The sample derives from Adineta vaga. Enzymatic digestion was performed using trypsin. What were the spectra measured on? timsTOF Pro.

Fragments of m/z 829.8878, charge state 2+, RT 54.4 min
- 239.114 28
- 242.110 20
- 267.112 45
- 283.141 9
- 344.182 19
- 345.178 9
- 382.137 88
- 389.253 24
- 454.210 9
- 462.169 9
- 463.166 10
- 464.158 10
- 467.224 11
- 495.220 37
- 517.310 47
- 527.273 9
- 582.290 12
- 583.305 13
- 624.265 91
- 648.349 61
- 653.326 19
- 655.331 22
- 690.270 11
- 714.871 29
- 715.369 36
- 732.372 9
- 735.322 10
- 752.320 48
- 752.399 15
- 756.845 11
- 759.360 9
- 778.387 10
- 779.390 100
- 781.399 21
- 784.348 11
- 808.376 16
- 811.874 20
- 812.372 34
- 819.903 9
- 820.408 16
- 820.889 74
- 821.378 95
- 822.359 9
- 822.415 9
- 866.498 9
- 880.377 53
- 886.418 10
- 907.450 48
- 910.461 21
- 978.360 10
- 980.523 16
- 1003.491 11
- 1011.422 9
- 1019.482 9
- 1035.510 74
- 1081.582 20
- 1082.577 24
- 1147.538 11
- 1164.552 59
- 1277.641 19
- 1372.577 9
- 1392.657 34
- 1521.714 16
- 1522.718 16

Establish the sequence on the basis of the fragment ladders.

Converting the precursor at m/z 829.8878 (2+) to neutral mass gives 1657.761 Da.

Starting from water plus a proton (19.018), the y series reads from the C-terminus:
y? 389.253: +370.235 = a gap, not read here
y? 517.310: +128.057 = Q
y? 648.349: +131.039 = M
y? 779.390: +131.041 = M
y? 907.450: +128.060 = Q
y? 1035.510: +128.060 = Q
y? 1164.552: +129.042 = E
y? 1277.641: +113.089 = L/I
y? 1392.657: +115.016 = D
y? 1521.714: +129.057 = E
From the last y ion to the intact peptide (MH+): 137.05 = H

For the b series, read from the N-terminus and start from a proton (1.007):
b2 267.112: +266.105 = possibly E + H (order not shown)
b3 382.137: +115.025 = D
b4 495.220: +113.083 = L/I
b5 624.265: +129.045 = E
b6 752.320: +128.055 = Q
b7 880.377: +128.057 = Q
b8 1011.422: +131.045 = M

Sequence with mass gaps: HEDLEQQMMQ[370.235]. I and L are not distinguished.

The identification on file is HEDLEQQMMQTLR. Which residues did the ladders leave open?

The gap of 370.235 is TLR, calculated 370.233.
Peptide mass: 1657.755 Da (calculated).

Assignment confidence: 99%
Peak labels:
* 239.11 = a2
* 267.11 = b2
* 382.14 = b3
* 389.25 = y3
* 467.22 = a4
* 495.22 = b4
* 517.31 = y4
* 624.27 = b5
* 648.35 = y5
* 752.32 = b6
* 779.39 = y6
* 820.89 = precursor-H2O 2+
* 821.38 = precursor-NH3 2+
* 880.38 = b7
* 907.45 = y7
* 1011.42 = b8
* 1035.51 = y8
* 1147.54 = y9-NH3
* 1164.55 = y9
* 1277.64 = y10
* 1392.66 = y11
* 1521.71 = y12
* 1522.72 = y12 isotope